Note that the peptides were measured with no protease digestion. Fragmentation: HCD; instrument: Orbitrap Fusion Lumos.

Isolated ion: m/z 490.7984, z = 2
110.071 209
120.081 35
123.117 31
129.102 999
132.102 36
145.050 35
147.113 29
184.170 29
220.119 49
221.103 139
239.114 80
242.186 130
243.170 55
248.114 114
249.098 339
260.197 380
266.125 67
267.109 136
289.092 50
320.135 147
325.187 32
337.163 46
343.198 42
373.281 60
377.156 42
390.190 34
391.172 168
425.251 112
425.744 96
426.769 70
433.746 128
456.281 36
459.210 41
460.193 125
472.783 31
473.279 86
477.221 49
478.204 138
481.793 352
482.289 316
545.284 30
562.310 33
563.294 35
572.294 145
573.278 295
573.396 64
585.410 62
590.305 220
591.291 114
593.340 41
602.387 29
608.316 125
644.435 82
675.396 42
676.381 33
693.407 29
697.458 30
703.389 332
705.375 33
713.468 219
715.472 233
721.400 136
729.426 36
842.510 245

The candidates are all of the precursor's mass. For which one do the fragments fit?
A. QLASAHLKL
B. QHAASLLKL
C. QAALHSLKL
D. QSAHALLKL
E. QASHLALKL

B, i.e. QHAASLLKL. A count of matched b and y ions gives 7 for A, 12 for B, 7 for C, 8 for D and 7 for E.

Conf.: 99%
Fragment ions: {"260.197": "y2", "481.793": "precursor-H2O++", "249.098": "b2-NH3", "703.389": "b7-H2O", "482.289": "precursor-NH3++", "715.472": "y7", "590.305": "b6-H2O", "110.071": "H immonium", "391.172": "b4-NH3", "320.135": "b3-NH3", "478.204": "b5-NH3", "721.400": "b7", "242.186": "y2-H2O", "608.316": "b6", "591.291": "b6-NH3", "425.251": "b8++", "644.435": "y6", "239.114": "b5-H2O++", "426.769": "y8++", "266.125": "b2", "573.396": "y5", "373.281": "y3", "243.170": "y2-NH3", "477.221": "b5-H2O", "337.163": "b3", "343.198": "internal-AASL", "132.102": "y1", "390.190": "b4-H2O", "697.458": "y7-H2O", "693.407": "a7"}